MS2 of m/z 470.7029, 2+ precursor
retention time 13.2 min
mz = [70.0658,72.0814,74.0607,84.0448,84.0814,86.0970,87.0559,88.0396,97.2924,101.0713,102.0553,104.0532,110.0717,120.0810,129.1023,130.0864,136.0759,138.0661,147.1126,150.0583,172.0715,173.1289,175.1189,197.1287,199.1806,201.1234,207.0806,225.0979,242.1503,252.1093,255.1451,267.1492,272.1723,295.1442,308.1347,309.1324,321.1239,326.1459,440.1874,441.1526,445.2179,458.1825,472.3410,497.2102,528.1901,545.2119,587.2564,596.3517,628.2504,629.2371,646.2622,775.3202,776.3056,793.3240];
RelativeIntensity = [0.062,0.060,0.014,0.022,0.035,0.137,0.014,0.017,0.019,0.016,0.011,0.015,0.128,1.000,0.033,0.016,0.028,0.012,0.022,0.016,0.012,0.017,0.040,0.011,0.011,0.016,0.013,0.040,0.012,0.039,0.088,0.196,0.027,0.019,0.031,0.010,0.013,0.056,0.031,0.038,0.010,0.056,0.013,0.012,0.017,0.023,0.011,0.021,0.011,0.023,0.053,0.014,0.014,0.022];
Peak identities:
74.0607  immonium T
87.0559  immonium N
104.0532  immonium M
110.0717  immonium H
120.0810  immonium F
150.0583  y1
172.0715  int(NG)
207.0806  y2
225.0979  int(SH)
252.1093  int(HN)
267.1492  a2
295.1442  b2
308.1347  int(TSH-H2O)
309.1324  int(HNG)
321.1239  y3
326.1459  int(TSH)
440.1874  int(TSHN)
441.1526  y4-NH3
458.1825  y4
528.1901  y5-NH3
545.2119  y5
628.2504  y6-H2O
629.2371  y6-NH3
646.2622  y6
775.3202  y7-H2O
776.3056  y7-NH3
793.3240  y7
Peptide: FFTSHNGM (confidence 99%)
PTMs: none; Formula: C42H57N11O12S; Calculated mass: 939.3909 Da; Bond coverage: 7 of 7; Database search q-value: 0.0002; Protein match: Fibrinogen gamma chain (FGG, P02679); Position in protein: 329-336; Precursor neutral mass: 939.391 Da; Cleavage: one end was not made by the enzyme; Residues the ladder does not order: none

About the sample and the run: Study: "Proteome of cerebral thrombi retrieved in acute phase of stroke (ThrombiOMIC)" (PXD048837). Species: Homo sapiens. Conditions of this sample: material: cerebral thrombus; clinical group: acute ischemic stroke with large vessel occlusion; treatment: mechanical thrombectomy; extract: gel portion 130-40 kDa, in-gel tryptic digest. The protease used was trypsin. Precursors were fragmented using HCD; instrument: Q Exactive.